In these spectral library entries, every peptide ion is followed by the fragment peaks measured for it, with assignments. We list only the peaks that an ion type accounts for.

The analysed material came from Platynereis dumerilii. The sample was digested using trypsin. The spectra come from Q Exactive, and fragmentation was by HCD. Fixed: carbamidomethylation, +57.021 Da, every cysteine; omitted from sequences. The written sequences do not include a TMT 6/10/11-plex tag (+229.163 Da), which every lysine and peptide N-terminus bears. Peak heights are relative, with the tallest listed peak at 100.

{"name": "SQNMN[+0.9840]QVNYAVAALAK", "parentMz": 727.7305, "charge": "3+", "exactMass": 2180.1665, "masses": [136.076, 171.113, 214.119, 230.170, 244.093, 250.118, 278.113, 349.151, 376.276, 445.262, 447.313, 559.303, 560.399, 613.425, 614.408, 631.435, 690.344, 702.472, 801.540, 805.372, 872.576, 933.430, 1032.499, 1146.543], "heights": [14, 2, 3, 18, 3, 2, 3, 2, 22, 2, 23, 6, 11, 2, 100, 11, 8, 10, 4, 9, 3, 18, 8, 9], "label": ["Imm-Y", "int. AV", "int. VN", "tag ion", "int. N[+0.9840]Q", "int. NY-CO", "int. NY", "int. NYA", "y1", "b2", "y2", "b3", "y3", "y4-H2O", "y4-NH3", "y4", "b4", "y5", "y6", "b5", "y7", "b6", "b7", "b8"]}
Estimated confidence: 0.99

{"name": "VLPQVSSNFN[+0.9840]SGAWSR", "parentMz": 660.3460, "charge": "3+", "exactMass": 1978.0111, "masses": [120.081, 158.093, 159.092, 175.119, 202.082, 226.119, 230.170, 245.125, 262.152, 301.244, 329.239, 414.329, 431.205, 442.323, 448.230, 539.377, 576.291, 639.441, 663.322, 667.435, 738.509, 760.337, 761.324, 766.503, 778.349, 853.536, 925.418, 1039.461, 1109.467, 1126.490, 1196.502, 1213.527], "heights": [33, 4, 12, 15, 4, 13, 32, 3, 7, 8, 29, 5, 5, 100, 6, 5, 14, 13, 59, 72, 5, 4, 4, 11, 33, 5, 13, 6, 4, 5, 3, 6], "label": ["Imm-F", "y1-NH3", "Imm-W", "y1", "int. SN", "int. PQ", "tag ion", "y2-NH3", "y2", "a1", "b1", "a2", "y3-NH3", "b2", "y3", "b3", "y5", "a4", "y6", "b4", "a5", "y7-H2O", "y7-NH3", "b5", "y7", "b6", "y8", "y9", "y10-NH3", "y10", "y11-NH3", "y11"]}
Estimated confidence: 0.99

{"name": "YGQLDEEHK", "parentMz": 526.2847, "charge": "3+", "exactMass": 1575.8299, "masses": [110.072, 136.075, 229.118, 230.170, 245.076, 249.098, 257.171, 267.108, 312.686, 365.238, 376.275, 377.207, 393.232, 450.255, 513.334, 550.317, 578.314, 624.367, 642.375, 663.402, 691.397, 771.416, 806.424, 886.446, 907.471, 935.470, 1036.515, 1064.505], "heights": [60, 7, 5, 77, 5, 4, 41, 5, 9, 4, 100, 7, 14, 12, 41, 13, 61, 5, 10, 6, 11, 3, 48, 8, 6, 17, 6, 10], "label": ["Imm-H", "Imm-Y", "int. LD", "tag ion", "int. DE", "int. EH-H2O", "y2 2+", "int. EH", "y3-H2O 2+", "a1", "y1", "y4-H2O 2+", "b1", "b2", "y2", "a3", "b3", "y3-H2O", "y3", "a4", "b4", "y4", "b5", "y5", "a6", "b6", "a7", "b7"]}
Estimated confidence: 0.99